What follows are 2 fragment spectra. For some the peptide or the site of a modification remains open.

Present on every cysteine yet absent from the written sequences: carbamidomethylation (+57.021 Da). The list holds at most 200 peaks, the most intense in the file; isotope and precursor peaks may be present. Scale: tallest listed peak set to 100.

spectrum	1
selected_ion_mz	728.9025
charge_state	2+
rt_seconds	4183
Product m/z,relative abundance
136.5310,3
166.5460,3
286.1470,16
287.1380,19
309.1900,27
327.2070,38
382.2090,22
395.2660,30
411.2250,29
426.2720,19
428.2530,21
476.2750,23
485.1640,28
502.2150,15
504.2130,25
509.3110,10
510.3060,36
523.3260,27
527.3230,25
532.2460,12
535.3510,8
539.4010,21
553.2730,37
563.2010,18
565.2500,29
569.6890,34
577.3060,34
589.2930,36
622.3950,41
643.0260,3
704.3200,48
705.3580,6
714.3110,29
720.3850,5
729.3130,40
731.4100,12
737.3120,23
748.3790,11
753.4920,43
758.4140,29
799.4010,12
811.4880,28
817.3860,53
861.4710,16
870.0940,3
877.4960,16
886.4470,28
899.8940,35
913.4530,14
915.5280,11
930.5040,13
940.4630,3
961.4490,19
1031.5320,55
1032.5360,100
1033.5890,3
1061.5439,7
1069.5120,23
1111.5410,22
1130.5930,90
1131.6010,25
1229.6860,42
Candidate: NIVVTILDDGIER
Confidence: 99%
Matched peaks:
m/z 1130.5930: y10
m/z 1031.5320: y9
m/z 704.3200: y6
m/z 753.4920: b7
m/z 1229.6860: y11
m/z 622.3950: b6-H2O
m/z 327.2070: b3
m/z 589.2930: y5
m/z 309.1900: b3-H2O
m/z 1131.6010: y10 isotope
m/z 527.3230: b5
m/z 287.1380: y2-NH3
m/z 426.2720: b4
m/z 286.1470: y2-H2O
m/z 913.4530: y8-NH3
m/z 930.5040: y8
m/z 799.4010: y7-H2O
m/z 509.3110: b5-H2O
m/z 720.3850: parent-NH3++

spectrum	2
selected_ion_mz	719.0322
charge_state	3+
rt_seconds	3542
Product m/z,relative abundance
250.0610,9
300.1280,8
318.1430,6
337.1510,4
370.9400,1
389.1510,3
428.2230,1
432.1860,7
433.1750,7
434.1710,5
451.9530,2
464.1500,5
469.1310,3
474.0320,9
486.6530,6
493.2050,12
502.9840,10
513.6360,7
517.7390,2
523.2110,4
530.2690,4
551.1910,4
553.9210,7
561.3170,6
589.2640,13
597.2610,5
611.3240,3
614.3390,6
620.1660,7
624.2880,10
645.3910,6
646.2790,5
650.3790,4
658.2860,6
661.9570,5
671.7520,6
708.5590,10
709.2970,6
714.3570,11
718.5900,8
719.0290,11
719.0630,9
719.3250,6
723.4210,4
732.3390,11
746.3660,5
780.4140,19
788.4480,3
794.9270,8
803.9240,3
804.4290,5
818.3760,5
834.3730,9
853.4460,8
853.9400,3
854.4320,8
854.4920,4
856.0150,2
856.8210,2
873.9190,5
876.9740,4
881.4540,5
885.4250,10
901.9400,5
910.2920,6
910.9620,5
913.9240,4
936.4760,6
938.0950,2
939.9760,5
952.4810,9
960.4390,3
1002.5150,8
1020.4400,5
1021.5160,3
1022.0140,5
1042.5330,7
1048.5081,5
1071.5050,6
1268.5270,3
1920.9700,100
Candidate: AYTNFDAERDALNIETAIK
Confidence: 70%
Matched peaks:
m/z 1920.9700: y17
m/z 732.3390: b13-H2O++
m/z 719.0290: parent+++
m/z 952.4810: y17-NH3++
m/z 853.4460: y15++
m/z 1042.5330: y18++
m/z 432.1860: b4-H2O
m/z 433.1750: b4-NH3
m/z 318.1430: b3-H2O
m/z 561.3170: y5
m/z 901.9400: y16-NH3++
m/z 597.2610: b5
m/z 788.4480: y7
m/z 853.9400: y15++ isotope

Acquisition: Proteolysis was carried out with trypsin. Measured on Q Exactive.